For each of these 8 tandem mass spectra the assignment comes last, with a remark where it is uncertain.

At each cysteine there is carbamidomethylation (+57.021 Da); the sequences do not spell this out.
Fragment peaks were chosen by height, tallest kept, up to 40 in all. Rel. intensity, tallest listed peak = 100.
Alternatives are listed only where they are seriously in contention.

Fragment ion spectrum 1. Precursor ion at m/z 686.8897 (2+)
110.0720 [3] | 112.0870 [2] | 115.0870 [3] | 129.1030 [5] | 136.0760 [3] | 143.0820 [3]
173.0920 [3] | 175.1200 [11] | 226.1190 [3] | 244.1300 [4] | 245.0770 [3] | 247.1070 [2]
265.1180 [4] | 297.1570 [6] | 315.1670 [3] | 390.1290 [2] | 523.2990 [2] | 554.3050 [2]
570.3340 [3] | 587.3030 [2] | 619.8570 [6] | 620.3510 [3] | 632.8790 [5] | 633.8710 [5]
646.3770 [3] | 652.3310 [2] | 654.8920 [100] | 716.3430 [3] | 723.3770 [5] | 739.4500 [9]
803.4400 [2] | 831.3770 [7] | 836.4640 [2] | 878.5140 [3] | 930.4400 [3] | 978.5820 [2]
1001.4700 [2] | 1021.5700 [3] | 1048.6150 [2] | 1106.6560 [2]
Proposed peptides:
#1 AATAVRPITGM[Oxidation]LR, probability 90%
Peaks accounted for:
prec-CH4SO++	654.8920
y1	175.1200
y7-CH4SO	739.4500
b4-H2O	297.1570
b3	244.1300
a2	115.0870
b6	570.3340
b3-H2O	226.1190
b2	143.0820
b4	315.1670
R-NH3 immonium	112.0870
y7	803.4400

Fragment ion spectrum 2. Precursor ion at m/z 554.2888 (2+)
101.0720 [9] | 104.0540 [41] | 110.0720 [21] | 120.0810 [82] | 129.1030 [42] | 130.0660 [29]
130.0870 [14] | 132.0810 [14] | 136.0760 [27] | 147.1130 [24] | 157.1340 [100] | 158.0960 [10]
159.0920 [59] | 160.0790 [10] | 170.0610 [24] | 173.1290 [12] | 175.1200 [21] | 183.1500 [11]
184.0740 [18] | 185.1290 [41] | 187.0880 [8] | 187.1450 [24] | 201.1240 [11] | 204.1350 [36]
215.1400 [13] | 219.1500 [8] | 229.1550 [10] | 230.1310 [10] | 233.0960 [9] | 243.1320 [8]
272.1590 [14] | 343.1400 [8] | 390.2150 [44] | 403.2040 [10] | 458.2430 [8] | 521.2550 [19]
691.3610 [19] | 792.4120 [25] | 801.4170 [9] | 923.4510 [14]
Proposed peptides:
#1 ALMTGLMWGK, probability 99%
Peaks accounted for:
a2	157.1340
W immonium	159.0920
y3	390.2150
y1-H2O	129.1030
b2	185.1290
M immonium	104.0540
y2	204.1350
y7	792.4120
y1	147.1130
y4	521.2550
y6	691.3610
y1-NH3	130.0870
int. TGL	272.1590
y8	923.4510
int. LMTG	403.2040
int. MT	233.0960

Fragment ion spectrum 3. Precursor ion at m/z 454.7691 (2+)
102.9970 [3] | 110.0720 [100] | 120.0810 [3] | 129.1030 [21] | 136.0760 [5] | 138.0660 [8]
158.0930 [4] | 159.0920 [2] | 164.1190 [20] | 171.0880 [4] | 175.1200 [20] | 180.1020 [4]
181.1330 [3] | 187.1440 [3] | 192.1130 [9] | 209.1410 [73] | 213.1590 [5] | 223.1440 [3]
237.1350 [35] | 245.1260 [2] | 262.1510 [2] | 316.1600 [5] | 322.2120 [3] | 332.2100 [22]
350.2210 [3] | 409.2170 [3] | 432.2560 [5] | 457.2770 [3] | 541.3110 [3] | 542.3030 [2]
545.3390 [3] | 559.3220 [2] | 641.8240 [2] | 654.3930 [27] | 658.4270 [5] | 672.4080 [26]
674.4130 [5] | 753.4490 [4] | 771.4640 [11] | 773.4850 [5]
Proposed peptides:
#1 HVIPSSIR, probability 40%
#2 HVPISSIR, probability 35%
Two adjacent residues could be the other way round.
Peaks accounted for, taking the likeliest candidate:
H immonium	110.0720
a2	209.1410
b2	237.1350
y6-H2O	654.3930
y6	672.4080
b3-H2O	332.2100
y1	175.1200
int. VI	213.1590
y1-NH3	158.0930
y5-H2O	541.3110
b3	350.2210
y5	559.3220

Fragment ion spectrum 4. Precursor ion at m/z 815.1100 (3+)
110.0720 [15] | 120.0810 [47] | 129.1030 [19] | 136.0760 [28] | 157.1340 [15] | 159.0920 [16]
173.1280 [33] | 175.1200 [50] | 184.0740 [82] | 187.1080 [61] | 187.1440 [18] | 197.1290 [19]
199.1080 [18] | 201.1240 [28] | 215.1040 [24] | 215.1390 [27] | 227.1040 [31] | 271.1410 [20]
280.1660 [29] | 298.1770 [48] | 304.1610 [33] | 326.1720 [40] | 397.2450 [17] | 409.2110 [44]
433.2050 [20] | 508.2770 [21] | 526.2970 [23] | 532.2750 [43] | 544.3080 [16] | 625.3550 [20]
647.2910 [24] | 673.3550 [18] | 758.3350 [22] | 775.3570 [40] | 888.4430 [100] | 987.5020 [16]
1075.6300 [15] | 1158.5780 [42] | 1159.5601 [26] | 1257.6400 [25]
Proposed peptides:
#1 LTTVFPEVTVVVGNVIQDVEER, probability 99%
Peaks accounted for:
y7	888.4430
int. DV-CO	187.1080
y1	175.1200
b3-H2O	298.1770
F immonium	120.0810
y4	532.2750
y10	1158.5780
y6	775.3570
int. PEV	326.1720
y2	304.1610
int. TV-CO	173.1280
int. PE	227.1040
int. TV	201.1240
b2	215.1390
y11	1257.6400
y5	647.2910
int. DV	215.1040
y6-NH3	758.3350
int. PEVTVV	625.3550
int. VGN	271.1410
y3	433.2050
b2-H2O	197.1290
a2	187.1440
int. PE-CO	199.1080
b4-H2O	397.2450
y8	987.5020
b5-H2O	544.3080

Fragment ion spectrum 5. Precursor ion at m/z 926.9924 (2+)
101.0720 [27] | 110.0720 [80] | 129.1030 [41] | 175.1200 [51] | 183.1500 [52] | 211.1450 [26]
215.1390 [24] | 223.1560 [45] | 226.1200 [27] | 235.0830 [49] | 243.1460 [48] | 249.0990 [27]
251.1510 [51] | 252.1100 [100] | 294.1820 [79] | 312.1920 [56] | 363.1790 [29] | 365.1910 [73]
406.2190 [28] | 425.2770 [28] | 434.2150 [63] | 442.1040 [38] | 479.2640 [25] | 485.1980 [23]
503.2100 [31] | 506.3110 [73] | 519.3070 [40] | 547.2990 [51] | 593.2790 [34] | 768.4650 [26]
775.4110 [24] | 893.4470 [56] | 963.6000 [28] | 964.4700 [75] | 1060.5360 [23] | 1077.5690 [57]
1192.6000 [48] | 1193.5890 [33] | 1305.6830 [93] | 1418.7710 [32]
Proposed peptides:
#1 APQHILDIAGGTGDIAFR picked at isotope +1, probability 90%
Peaks accounted for:
y13	1305.6830
H immonium	110.0720
y4	506.3110
b4	434.2150
y11	1077.5690
y9	893.4470
y1	175.1200
int. HI	251.1510
b5	547.2990
y12	1192.6000
int. HI-CO	223.1560
a5	519.3070
y14	1418.7710
int. PQH	363.1790
a4	406.2190
Q immonium	101.0720
int. PQ	226.1200
int. HILD	479.2640
b7	775.4110
y11-NH3	1060.5360

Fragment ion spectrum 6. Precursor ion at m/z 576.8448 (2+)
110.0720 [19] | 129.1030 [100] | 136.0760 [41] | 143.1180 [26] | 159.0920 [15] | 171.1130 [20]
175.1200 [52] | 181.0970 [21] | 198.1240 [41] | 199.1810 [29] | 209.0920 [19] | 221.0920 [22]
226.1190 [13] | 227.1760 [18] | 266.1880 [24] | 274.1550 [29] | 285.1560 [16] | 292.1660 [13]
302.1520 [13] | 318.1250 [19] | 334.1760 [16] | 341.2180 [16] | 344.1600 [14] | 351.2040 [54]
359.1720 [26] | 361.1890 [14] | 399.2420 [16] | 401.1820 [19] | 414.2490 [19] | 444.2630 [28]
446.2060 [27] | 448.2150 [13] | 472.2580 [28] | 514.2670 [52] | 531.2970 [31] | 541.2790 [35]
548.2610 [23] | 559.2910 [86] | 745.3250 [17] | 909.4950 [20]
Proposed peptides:
#1 ILELNRPAAR, probability 90%
Peaks accounted for:
y1	175.1200
a2	199.1810
y8-NH3	909.4950
y4	414.2490
b2	227.1760
y7++	399.2420

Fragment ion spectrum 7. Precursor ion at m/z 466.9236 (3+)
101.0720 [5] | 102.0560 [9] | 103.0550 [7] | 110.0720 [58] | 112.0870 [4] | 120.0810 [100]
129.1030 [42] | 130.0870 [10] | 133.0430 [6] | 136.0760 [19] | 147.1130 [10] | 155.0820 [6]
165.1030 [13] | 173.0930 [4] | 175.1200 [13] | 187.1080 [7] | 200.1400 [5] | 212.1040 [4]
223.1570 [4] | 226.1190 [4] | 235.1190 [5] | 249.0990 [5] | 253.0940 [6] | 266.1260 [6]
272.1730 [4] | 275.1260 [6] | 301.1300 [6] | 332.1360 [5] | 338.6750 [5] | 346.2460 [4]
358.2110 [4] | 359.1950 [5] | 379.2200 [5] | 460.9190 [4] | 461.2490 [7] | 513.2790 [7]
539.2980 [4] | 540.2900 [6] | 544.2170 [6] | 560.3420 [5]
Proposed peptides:
#1 QREVETVERPR, probability 90%
Peaks accounted for:
y1	175.1200
E immonium	102.0560
prec-NH3+++	461.2490
b4	513.2790
y4-NH3	540.2900
y6++	379.2200
a1	101.0720
y2	272.1730
y4-H2O	539.2980
prec-H2O+++	460.9190
R-NH3 immonium	112.0870

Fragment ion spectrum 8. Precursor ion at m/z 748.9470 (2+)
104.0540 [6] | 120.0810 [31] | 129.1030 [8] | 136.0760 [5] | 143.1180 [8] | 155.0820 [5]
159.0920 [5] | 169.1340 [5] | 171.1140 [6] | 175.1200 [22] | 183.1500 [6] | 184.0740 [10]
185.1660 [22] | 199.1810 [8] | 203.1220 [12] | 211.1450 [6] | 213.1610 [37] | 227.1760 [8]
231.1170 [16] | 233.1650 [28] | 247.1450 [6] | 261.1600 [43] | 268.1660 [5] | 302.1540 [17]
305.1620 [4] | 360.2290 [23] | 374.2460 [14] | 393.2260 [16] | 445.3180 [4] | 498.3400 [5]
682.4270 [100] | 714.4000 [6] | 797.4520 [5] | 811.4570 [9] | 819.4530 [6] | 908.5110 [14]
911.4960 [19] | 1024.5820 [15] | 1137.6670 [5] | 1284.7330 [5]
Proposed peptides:
#1 LVFLLNDPSPLLR, probability 99%
Peaks accounted for:
y6	682.4270
int. FL	261.1600
b2	213.1610
F immonium	120.0810
int. FL-CO	233.1650
b3	360.2290
a2	185.1660
y1	175.1200
y8	911.4960
y9	1024.5820
int. FLL	374.2460
int. LL	227.1760
int. LL-CO	199.1810
int. VF	247.1450
int. PL	211.1450
int. PL-CO	183.1500
y10	1137.6670
y11	1284.7330
y7	797.4520
y4	498.3400

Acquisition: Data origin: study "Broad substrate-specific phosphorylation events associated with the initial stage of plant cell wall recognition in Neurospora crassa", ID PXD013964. The sample was prepared from Neurospora crassa. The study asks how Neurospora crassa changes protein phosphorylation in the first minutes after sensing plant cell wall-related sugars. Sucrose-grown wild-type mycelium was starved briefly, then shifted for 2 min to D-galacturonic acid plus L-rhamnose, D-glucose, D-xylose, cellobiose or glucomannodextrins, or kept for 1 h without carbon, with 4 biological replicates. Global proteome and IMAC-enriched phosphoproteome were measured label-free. The sample: strain: FGSC 2489; genotype: wild type; medium: Vogel's salts, pre-grown on 2% sucrose; treatment: D-xylose; dose: 2 mM; time: 2 minute. Digested with trypsin. For these measurements the instrument was Q Exactive.